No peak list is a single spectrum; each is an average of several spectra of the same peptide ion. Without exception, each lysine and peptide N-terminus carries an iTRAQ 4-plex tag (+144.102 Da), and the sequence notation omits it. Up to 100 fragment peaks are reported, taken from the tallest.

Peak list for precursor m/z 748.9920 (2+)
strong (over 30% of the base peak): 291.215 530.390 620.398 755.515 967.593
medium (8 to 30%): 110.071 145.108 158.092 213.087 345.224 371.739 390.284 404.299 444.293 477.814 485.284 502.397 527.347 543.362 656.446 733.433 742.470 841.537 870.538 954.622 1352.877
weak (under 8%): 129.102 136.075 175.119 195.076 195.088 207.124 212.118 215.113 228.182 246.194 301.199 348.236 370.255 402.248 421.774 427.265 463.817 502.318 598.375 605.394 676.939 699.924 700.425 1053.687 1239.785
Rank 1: IKPDVIVVGIR, secure
PTMs: only the fixed ones; Molecular formula: C64[13C]6H125N17[15N]2O16; Monoisotopic mass: 1495.9694 Da; Matched intensity: 70%; Backbone bonds with an ion: 10 of 10; Order not shown by the fragments: none
Peak annotations: 145.108 (whole tag) | 158.092 (y1-NH3) | 175.119 (y1) | 213.087 (internal PD) | 345.224 (y3) | 370.255 (internal KP) | 427.265 (y4-NH3) | 444.293 (y4) | 477.814 (b6++) | 485.284 (internal KPD) | 502.397 (a2) | 527.347 (b7++) | 530.390 (b2) | 543.362 (y5) | 605.394 (b9++) | 620.398 (y10++) | 656.446 (y6) | 742.470 (b4) | 755.515 (y7) | 841.537 (b5) | 870.538 (y8) | 954.622 (b6) | 967.593 (y9) | 1053.687 (b7) | 1239.785 (y10)

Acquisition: Taxonomy: Plasmodium falciparum. The fragmentation method was HCD.